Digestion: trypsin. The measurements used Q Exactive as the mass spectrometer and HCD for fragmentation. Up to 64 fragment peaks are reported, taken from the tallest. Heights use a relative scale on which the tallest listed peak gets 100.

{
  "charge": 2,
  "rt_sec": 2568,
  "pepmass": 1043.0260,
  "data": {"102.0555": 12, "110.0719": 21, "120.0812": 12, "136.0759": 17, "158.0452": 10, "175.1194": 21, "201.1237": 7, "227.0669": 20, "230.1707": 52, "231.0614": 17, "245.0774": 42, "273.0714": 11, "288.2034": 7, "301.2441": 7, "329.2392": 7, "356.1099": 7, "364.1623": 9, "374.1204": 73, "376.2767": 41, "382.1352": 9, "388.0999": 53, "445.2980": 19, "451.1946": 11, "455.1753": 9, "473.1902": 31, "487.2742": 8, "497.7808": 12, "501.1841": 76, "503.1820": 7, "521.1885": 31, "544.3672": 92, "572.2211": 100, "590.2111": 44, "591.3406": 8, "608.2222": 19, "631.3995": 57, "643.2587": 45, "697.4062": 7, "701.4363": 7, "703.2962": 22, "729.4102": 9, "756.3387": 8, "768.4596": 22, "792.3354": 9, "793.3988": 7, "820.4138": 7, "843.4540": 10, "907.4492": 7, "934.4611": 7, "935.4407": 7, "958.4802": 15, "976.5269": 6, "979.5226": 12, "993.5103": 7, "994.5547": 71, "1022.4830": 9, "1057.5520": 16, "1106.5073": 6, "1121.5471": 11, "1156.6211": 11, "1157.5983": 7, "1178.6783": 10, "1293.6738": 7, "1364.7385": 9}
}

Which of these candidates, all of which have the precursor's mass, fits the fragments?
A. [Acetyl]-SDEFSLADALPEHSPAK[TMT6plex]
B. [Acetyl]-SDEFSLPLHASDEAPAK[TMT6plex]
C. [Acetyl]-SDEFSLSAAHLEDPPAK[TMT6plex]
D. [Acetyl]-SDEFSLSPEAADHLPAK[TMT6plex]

Which one? A, [Acetyl]-SDEFSLADALPEHSPAK[TMT6plex]. Tally of matched b and y ions: 12 for A, 7 for B, 7 for C and 7 for D.

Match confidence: secure
Peak assignments:
  376.2767 y1
  544.3672 y3
  631.3995 y4
  768.4596 y5
  994.5547 y7
  1178.6783 y9
  1364.7385 y11
  245.0774 b2
  374.1204 b3
  521.1885 b4
  608.2222 b5
  792.3354 b7
  227.0669 b2-H2O
  356.1099 b3-H2O
  503.1820 b4-H2O
  590.2111 b5-H2O
  703.2962 b6-H2O
  102.0555 a1
  201.1237 int SL
  364.1623 int PEH
  451.1946 int PEHS
  110.0719 immonium H
  120.0812 immonium F
  230.1707 intact tag